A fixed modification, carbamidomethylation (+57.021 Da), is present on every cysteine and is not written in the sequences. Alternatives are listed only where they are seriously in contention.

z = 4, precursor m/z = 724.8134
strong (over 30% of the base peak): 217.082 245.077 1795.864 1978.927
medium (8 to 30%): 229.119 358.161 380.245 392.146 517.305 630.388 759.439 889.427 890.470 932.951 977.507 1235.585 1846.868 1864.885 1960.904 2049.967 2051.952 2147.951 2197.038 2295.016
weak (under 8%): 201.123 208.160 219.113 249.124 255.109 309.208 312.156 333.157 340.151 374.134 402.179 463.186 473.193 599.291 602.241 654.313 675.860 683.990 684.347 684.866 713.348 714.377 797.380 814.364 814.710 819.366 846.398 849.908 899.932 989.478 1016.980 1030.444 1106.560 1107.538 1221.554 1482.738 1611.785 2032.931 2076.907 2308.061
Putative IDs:
1. DEIDEFANSPSEDK[+72.0211]EESM[+15.9949]EIHATGK	0.20
2. DEIDEFANSPSEDKEESM[+15.9949]EIHATGK[+72.0211]	0.05
Observed mass: 2895.224 Da
Fragment matches, taking the likeliest candidate:
245.08 b2+
217.08 a2+
2295.02 y20+
2147.95 y19+
392.15 int(DEF)
358.16 b3+
2076.91 y18+
463.19 int(DEFA)
340.15 b3-H2O+
989.48 y9+
473.19 b4+
1030.44 y18-NH3++
602.24 b5+
333.16 int(FAN)
374.13 int(DEF-H2O)

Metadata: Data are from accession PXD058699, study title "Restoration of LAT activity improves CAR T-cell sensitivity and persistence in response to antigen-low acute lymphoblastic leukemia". Sample from Homo sapiens. Cleavage enzyme: trypsin. Data acquired on Q Exactive HF-X. These are deconvoluted peaks, so an ion of higher charge, the precursor included, can appear at its 1+ m/z.